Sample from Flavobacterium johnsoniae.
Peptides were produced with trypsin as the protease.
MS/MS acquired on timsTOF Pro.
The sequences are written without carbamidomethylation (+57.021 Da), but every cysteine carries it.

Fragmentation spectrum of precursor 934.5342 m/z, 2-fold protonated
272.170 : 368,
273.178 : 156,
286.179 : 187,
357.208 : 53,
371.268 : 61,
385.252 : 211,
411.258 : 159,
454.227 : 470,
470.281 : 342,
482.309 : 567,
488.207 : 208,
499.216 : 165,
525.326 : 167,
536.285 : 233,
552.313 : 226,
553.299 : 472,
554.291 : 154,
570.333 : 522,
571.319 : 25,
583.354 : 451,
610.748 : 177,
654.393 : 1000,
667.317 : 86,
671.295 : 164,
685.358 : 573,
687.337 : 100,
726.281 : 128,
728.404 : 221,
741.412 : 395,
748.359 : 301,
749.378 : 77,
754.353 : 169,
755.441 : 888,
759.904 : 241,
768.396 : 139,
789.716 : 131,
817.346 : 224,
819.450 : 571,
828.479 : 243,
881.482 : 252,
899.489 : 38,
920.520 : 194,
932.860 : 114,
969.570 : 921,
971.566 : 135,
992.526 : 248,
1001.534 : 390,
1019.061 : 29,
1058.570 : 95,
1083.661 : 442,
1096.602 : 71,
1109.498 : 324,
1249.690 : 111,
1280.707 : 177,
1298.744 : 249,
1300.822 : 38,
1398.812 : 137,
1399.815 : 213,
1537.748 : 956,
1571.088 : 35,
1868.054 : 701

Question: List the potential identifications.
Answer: TIAANVDTLTLTATPIPR (0.99)

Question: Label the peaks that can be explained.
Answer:
- y2, 272.170
- b3, 286.179
- b4, 357.208
- y3, 385.252
- b5-17, 454.227
- y4, 482.309
- b6-18, 552.313
- b6-17, 553.299
- b6, 570.333
- y5, 583.354
- y6, 654.393
- b7, 685.358
- y7, 755.441
- b8-18, 768.396
- b9-18, 881.482
- b9, 899.489
- y9, 969.570
- b11-17, 1096.602
- y12-18, 1280.707
- y12, 1298.744
- p, 1868.054

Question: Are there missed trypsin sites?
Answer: Missed sites: 0.

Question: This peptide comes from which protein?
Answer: Transcription-repair-coupling factor (mfd, A0A1J7CSH5), residues 705 to 722.

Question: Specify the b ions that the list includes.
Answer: b3, b4, b6, b7 and b9.

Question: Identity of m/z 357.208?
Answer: That peak, m/z 357.208, is b4: the first 4 residues (TIAA), charge 1+.